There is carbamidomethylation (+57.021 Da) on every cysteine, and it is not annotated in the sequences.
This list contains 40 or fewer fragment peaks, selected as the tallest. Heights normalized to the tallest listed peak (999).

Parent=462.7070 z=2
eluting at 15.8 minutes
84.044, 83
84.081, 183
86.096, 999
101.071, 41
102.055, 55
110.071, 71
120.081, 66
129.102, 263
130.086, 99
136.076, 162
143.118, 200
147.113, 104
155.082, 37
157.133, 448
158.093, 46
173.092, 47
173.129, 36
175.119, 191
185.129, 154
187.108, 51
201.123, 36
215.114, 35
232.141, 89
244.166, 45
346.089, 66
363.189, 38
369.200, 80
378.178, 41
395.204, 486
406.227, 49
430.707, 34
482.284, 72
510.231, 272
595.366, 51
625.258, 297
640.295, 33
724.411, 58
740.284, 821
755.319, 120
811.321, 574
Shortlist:
1. LADDDYGR: 0.99
Chemical formula: C38H57N11O16
Mass error: +1.1 ppm
Matched intensity: 71%
Protein match: Fructokinase-like 2 (KIW84_023860, A0A9D4YIK8)
Position in protein: 284-291
Neutral mass: 923.399 Da
Peak identities:
175.119 → y1
232.141 → y2
395.204 → y3
510.231 → y4
625.258 → y5
740.284 → y6
811.321 → y7
185.129 → b2
158.093 → y1-NH3
215.114 → y2-NH3
378.178 → y3-NH3
157.133 → a2
346.089 → int DDD
86.096 → imm(L/I)
136.076 → imm(Y)

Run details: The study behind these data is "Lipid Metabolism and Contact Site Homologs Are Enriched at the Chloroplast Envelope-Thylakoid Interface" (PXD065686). The sample was obtained from Lathyrus oleraceus. The protease used was trypsin. The instrument used was Orbitrap Eclipse.